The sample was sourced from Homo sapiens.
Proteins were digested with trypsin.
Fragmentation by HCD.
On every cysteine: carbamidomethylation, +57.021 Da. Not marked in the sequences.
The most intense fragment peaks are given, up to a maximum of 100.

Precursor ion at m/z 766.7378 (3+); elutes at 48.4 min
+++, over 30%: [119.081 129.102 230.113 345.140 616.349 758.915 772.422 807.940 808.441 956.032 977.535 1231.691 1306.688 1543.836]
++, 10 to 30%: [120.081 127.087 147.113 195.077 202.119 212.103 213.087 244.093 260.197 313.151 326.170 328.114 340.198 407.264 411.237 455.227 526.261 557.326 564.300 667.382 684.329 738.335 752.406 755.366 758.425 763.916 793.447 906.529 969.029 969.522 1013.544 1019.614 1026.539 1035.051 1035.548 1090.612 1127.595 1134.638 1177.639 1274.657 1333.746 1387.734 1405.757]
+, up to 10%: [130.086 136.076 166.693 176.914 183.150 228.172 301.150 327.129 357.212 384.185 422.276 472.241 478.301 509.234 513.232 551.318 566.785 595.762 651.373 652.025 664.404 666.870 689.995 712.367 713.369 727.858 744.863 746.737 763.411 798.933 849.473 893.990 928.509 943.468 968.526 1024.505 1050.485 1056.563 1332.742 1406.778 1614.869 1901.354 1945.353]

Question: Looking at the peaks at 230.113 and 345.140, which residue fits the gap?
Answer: Subtraction gives 115.027, which matches the residue mass of aspartate (D) (115.027).

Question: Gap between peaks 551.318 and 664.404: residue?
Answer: Observed 113.086, residue mass 113.084, matched to leucine or isoleucine (L/I).

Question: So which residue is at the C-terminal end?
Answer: The residue is lysine (K).

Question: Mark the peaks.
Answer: imm(F) at 120.081, y1-H2O at 129.102, y1-NH3 at 130.086, y1 at 147.113, a2 at 202.119, b2-H2O at 212.103, b2-NH3 at 213.087, b2 at 230.113, int. QD at 244.093, int. PNT at 313.151, int. PDI at 326.170, b3-H2O at 327.129, b3-NH3 at 328.114, int. PAK(carb) at 340.198, b3 at 345.140, int. APNT at 384.185, int. PAK(carb)A at 411.237, y3 at 422.276, int. DPAK(carb) at 455.227, b5 at 513.232, y4 at 551.318, y10 2+ at 616.349, y17 3+ at 652.025, y5 at 664.404, y11 2+ at 666.870, b6 at 684.329, b7-NH3 at 738.335, b14-NH3 2+ at 744.863, b7 at 755.366, y13-H2O 2+ at 763.411, y13-H2O 2+ isotope at 763.916, y13 2+ at 772.422, y6 at 793.447, y14-H2O 2+ at 798.933, y14 2+ at 807.940, y14 2+ isotope at 808.441, y7 at 906.529, y17-H2O 2+ at 968.526, y17-NH3 2+ at 969.029, y17-NH3 2+ isotope at 969.522, y17 2+ at 977.535, y8 at 1019.614, y18-NH3 2+ at 1026.539, y18 2+ at 1035.051, y18 2+ isotope at 1035.548, b10-NH3 at 1050.485, y9 at 1134.638, y10 at 1231.691, y11 at 1332.742, y11 isotope at 1333.746, y13 at 1543.836, y14 at 1614.869

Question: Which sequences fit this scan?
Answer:
  TQDPAK(carb)APNTPDILEIEFKK (confident, 99%)